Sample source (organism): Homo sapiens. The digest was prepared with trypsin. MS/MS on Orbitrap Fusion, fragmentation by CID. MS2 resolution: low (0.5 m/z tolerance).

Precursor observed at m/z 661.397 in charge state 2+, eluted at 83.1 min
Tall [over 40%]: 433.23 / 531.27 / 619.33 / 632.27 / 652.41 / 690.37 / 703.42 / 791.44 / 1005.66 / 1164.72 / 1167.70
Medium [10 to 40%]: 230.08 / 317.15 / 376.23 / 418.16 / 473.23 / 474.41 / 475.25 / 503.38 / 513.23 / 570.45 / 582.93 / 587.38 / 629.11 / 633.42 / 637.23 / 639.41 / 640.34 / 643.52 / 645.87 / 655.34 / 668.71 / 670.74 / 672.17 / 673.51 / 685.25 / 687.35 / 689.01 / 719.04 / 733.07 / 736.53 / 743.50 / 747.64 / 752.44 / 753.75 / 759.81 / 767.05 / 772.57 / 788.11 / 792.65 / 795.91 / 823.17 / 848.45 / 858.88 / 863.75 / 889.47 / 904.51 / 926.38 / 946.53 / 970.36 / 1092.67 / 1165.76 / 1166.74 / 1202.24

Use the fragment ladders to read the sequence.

In neutral form, the 2+ precursor at m/z 661.397 has a mass of 1320.779 Da.

The y ions, taken from the C-terminus, build up from water plus a proton (19.018):
y1 376.23: +357.21 = K(+229.16)
y2 433.23: +57.00 = G
y3 619.33: +186.10 = W
y4 690.37: +71.04 = A
y5 791.44: +101.07 = T
y6 904.51: +113.07 = L/I
y7 1005.66: +101.15 = T
End of the y ladder to MH+: 316.13 = S with the terminal +229.16

Series: b; read from: N-terminus; start: a proton (1.007):
b1 317.15: +316.14 = S with the terminal +229.16
b2 418.16: +101.01 = T
b3 531.27: +113.11 = L/I
b4 632.27: +101.00 = T
b5 703.42: +71.15 = A
b6 889.47: +186.05 = W
b7 946.53: +57.06 = G
Delta (MH+ - H2O - last b): 357.25 = K(+229.16)

The matched sequence, (tmt)-STITAWGK(tmt), has a theoretical mass of 1320.781 Da. The mass differences alone cannot distinguish L from I.

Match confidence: almost certain
Marked peaks: 376.23 y1; 433.23 y2; 619.33 y3; 690.37 y4; 791.44 y5; 904.51 y6; 1005.66 y7; 317.15 b1; 418.16 b2; 531.27 b3; 632.27 b4; 703.42 b5; 889.47 b6; 946.53 b7; 513.23 b3-H2O; 503.38 a3 or y7++; 652.41 p-H2O++; 633.42 b4 isotope